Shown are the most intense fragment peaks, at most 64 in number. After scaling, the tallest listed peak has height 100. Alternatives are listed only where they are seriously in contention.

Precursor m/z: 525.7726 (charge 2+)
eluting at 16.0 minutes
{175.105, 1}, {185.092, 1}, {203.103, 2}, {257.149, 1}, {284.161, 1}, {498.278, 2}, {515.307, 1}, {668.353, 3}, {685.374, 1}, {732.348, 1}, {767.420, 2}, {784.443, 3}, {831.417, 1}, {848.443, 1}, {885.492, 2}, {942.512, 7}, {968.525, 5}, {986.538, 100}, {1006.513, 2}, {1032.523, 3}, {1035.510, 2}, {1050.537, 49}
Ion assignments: 515.307 (y4) | 848.443 (y7) | 203.103 (b2) | 498.278 (y4-17) | 685.374 (y6-64) | 732.348 (y6-17) | 784.443 (y7-64) | 831.417 (y7-17) | 885.492 (y8-64) | 185.092 (b2-18) | 284.161 (b3-18) | 175.105 (a2) | 1050.537 (p)
Candidate sequences:
- TTVSM[Oxidation]PRSR [0.90]
PTMs: oxidation on M5
Calculated monoisotopic mass: 1049.5288 Da
Intensity explained: 35%
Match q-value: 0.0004
Source protein: Histone-lysine N-methyltransferase NSD2 (NSD2, O96028)
Protein's organism: Homo sapiens

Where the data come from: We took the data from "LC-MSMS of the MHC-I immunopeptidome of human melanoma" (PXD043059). Sampled organism(s): Homo sapiens. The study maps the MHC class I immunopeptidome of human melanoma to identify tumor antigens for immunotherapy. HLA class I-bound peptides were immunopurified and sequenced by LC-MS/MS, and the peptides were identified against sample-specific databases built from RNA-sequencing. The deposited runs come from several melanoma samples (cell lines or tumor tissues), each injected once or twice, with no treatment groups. The sample: extract: MHC class I immunoprecipitated peptides. The peptides were not produced by a protease digestion step. Which instrument? orbitrap.